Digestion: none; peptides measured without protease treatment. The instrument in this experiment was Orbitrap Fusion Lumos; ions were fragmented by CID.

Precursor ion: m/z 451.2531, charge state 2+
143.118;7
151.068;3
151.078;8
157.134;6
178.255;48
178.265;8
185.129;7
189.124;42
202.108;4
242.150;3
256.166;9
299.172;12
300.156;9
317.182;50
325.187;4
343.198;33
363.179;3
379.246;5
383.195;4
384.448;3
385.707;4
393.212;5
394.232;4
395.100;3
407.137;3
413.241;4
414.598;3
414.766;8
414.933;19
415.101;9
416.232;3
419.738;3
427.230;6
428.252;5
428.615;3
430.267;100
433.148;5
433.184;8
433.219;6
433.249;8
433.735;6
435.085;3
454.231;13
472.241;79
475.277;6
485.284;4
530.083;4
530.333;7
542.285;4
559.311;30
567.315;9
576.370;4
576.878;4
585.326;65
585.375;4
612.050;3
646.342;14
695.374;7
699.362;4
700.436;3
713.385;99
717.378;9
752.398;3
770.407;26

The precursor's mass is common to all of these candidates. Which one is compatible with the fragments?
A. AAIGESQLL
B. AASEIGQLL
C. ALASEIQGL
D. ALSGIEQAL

C
Matched b and y ions: 3 for A, 3 for B, 13 for C and 4 for D.

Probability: 0.99
Peak identities: 189.124 [y2] | 317.182 [y3] | 430.267 [y4] | 559.311 [y5] | 646.342 [y6] | 717.378 [y7] | 185.129 [b2] | 256.166 [b3] | 343.198 [b4] | 472.241 [b5] | 585.326 [b6] | 713.385 [b7] | 770.407 [b8] | 299.172 [y3-H2O] | 300.156 [y3-NH3] | 413.241 [y4-NH3] | 542.285 [y5-NH3] | 325.187 [b4-H2O] | 454.231 [b5-H2O] | 567.315 [b6-H2O] | 695.374 [b7-H2O] | 752.398 [b8-H2O] | 157.134 [a2] | 242.150 [internal IQ]